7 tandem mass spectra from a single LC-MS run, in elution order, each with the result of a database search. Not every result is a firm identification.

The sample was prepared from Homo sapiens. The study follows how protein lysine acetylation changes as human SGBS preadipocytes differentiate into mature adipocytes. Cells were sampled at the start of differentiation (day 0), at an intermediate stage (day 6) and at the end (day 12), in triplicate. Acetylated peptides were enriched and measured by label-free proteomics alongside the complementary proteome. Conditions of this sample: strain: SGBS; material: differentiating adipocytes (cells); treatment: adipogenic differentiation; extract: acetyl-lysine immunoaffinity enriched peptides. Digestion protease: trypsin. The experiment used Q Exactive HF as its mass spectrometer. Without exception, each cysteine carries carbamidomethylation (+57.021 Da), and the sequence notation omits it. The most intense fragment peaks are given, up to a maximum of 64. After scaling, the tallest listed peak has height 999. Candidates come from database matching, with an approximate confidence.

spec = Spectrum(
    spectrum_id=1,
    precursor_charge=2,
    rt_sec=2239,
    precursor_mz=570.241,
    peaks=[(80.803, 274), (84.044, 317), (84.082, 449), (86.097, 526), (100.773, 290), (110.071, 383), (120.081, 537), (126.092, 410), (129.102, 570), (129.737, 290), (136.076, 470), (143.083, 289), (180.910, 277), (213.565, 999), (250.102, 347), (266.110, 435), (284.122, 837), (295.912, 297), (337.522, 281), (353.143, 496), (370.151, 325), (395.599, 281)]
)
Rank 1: none found

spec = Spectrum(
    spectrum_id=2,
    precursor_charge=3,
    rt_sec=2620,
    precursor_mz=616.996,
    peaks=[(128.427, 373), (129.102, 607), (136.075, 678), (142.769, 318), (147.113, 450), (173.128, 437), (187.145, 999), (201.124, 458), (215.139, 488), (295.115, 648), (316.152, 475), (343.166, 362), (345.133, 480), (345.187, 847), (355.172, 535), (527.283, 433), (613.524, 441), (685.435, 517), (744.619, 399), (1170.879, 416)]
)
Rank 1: unidentified

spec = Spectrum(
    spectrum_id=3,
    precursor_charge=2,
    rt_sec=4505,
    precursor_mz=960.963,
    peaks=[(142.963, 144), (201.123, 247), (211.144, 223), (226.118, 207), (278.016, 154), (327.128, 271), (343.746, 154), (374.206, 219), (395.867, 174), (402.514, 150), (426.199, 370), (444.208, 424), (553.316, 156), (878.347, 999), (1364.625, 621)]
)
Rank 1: AGDTVIPLYIPQCGECK
Reliability: tentative, 60%
Also possible: other, tentative, 40%
Assignments: 201.123 is internal-TV, 211.144 is internal-IP, 226.118 is internal-PQ, 327.128 is b4-H2O, 374.206 is internal-PLY, 426.199 is b5-H2O, 444.208 is b5, 878.347 is y7, 1364.625 is y11

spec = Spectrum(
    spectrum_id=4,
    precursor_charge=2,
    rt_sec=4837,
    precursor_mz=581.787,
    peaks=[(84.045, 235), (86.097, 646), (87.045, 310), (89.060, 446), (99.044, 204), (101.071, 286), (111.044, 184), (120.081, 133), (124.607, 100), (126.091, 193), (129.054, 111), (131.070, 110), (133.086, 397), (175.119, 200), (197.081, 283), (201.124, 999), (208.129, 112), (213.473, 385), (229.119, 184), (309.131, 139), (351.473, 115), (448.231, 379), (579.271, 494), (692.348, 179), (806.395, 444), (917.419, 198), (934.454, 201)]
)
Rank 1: DLQNLMSWR
Reliability: firm, 98%
Assignments: 84.045 is immonium Q-NH3, 86.097 is immonium L/I, 101.071 is immonium Q, 175.119 is y1, 201.124 is a2, 229.119 is b2, 448.231 is y3, 579.271 is y4, 692.348 is y5, 806.395 is y6, 917.419 is y7-NH3, 934.454 is y7

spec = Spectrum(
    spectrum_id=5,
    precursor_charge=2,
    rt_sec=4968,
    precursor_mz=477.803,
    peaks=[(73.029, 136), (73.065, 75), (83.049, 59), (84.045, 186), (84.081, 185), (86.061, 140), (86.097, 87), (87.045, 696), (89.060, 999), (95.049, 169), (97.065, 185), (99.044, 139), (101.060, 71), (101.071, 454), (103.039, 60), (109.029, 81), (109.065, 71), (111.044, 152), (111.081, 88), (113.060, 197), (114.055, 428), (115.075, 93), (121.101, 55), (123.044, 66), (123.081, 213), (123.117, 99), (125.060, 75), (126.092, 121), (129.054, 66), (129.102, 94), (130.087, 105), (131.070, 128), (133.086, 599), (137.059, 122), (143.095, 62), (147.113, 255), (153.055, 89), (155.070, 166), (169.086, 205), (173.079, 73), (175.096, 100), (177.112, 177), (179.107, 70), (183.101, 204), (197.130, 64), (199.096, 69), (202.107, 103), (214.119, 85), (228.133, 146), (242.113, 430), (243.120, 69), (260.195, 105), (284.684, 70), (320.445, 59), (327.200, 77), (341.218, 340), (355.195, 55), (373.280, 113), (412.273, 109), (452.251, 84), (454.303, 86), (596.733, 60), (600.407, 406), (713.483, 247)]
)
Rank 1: (+42.01)-AQLGK(+42.01)LLK
Reliability: fair, 75%
Also possible: other, speculative, 25%
Assignments: 84.045 is immonium Q-NH3, 84.081 is immonium K-NH3, 86.061 is a1, 86.097 is immonium L/I, 101.071 is immonium Q, 114.055 is b1, 126.092 is immonium K(ac)-NH3, 129.102 is y1-H2O, 130.087 is y1-NH3, 147.113 is y1, 214.119 is a2, 242.113 is b2, 260.195 is y2, 327.200 is a3, 341.218 is internal-LGK(+42.01), 355.195 is b3, 373.280 is y3, 454.303 is internal-LGK(+42.01)L, 600.407 is y5, 713.483 is y6

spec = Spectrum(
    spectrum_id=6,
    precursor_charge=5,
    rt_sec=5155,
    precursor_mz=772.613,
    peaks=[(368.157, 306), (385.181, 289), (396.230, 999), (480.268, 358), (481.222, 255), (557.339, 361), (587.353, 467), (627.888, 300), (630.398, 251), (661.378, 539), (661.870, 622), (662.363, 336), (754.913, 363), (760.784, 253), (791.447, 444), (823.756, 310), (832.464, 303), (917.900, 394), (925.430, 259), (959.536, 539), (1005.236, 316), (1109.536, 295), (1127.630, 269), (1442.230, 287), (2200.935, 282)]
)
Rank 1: no reliable match
Part of the spectrum fits: GGNVGINSFGFGGSNVHIILRPNTQPPPAPAPHATLPR, charge 5, m/z 772.41; its peaks: 385.181 is b5, 557.339 is y5, 791.447 is y7, 959.536 is y9, 1127.630 is y11

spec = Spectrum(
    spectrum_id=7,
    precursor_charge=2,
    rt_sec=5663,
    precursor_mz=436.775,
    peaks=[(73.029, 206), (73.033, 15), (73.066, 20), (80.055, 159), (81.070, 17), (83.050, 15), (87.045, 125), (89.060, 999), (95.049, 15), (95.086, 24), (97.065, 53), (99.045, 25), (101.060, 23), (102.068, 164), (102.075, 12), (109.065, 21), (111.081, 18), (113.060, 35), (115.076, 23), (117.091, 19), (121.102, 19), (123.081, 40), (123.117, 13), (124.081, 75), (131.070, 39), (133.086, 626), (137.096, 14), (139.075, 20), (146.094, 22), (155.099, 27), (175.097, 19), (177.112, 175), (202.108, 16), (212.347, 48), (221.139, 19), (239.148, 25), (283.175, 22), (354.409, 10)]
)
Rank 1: no reliable match